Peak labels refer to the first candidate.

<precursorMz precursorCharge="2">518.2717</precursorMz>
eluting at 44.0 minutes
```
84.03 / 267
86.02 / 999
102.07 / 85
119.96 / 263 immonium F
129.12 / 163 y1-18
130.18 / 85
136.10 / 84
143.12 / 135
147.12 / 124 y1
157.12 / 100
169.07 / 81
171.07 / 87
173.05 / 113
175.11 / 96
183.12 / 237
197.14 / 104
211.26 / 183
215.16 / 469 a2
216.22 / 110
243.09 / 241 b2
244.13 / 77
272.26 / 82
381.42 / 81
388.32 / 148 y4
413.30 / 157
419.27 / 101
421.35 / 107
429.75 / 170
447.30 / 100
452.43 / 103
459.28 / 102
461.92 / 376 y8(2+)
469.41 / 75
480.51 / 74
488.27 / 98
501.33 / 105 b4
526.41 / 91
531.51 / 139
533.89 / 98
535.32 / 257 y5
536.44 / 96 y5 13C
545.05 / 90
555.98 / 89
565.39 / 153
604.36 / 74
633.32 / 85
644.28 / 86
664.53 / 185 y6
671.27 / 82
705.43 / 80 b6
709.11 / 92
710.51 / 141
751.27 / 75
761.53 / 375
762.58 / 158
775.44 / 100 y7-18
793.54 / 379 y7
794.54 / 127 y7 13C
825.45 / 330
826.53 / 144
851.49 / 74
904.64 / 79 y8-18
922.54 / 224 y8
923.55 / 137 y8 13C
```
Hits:
- LEEEFGLAK, near certain, 99%
Molecular formula: C47H74N10O16
Calculated monoisotopic mass: 1034.5284 Da
Error: +0.4 ppm
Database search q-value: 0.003
Protein match: XPA binding protein 2 family protein (TGME49_305240, A0A125YX83)
Observed mass: 1034.529 Da
Order not fixed by the main ion series: L7-A8

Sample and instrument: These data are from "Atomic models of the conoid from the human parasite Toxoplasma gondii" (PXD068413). The sample is from Toxoplasma gondii. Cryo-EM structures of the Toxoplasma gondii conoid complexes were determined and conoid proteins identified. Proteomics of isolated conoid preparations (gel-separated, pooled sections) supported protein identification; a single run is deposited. The peptides come from proteins digested with trypsin. Acquired on Orbitrap Eclipse. Low-resolution MS/MS; allow 0.5 m/z on fragment masses.